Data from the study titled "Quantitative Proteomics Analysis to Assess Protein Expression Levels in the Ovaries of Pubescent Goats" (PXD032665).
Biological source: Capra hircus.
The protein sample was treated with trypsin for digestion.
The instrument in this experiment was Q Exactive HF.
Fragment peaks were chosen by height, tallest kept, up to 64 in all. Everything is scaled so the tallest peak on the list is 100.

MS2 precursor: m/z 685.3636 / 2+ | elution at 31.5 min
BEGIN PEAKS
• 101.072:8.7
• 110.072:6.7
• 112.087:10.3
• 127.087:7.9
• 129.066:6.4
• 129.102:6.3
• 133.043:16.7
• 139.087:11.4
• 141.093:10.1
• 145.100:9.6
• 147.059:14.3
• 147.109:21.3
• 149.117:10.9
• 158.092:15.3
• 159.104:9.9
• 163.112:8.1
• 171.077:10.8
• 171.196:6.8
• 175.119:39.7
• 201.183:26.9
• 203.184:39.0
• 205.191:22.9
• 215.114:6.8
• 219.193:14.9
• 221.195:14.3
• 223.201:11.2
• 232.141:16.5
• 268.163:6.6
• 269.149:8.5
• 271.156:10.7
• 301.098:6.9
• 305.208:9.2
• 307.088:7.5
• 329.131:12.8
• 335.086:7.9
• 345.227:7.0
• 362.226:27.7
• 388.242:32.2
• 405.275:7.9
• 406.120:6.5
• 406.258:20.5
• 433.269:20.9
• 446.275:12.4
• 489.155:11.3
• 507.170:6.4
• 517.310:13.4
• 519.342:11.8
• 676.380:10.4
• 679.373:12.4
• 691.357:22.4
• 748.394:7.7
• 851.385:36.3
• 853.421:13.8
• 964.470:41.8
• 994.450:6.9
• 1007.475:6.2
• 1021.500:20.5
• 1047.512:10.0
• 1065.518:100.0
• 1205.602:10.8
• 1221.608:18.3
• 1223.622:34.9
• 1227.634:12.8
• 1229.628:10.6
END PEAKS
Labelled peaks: 175.119 is y1 | 232.141 is y2 | 345.227 is y3 | 446.275 is y4 | 517.310 is y5 | 691.357 is y6 | 851.385 is y7 | 964.470 is y8 | 406.258 is b1 | 519.342 is b2 | 679.373 is b3 | 853.421 is b4 | 158.092 is y1-NH3 | 215.114 is y2-NH3 | 406.120 is int(C[Carbamidomethyl]C[Propionamide]A) | 507.170 is int(C[Carbamidomethyl]C[Propionamide]AT) | 112.087 is Imm-R-NH3 | 133.043 is Imm-C(cam)
Putative peptide: [iTRAQ8plex]-TLC[Carbamidomethyl]C[Propionamide]ATIGR
Match confidence: high, 90%
Runners-up: n/a
Modifications: an iTRAQ 8-plex tag on the N-terminus, carbamidomethylation on C3 and propionamide on C4; Precursor mass error: -2.5 ppm; Share of listed intensity explained: 31%; Bonds covered: 8 of 8; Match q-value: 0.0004; Measured neutral mass: 1368.713 Da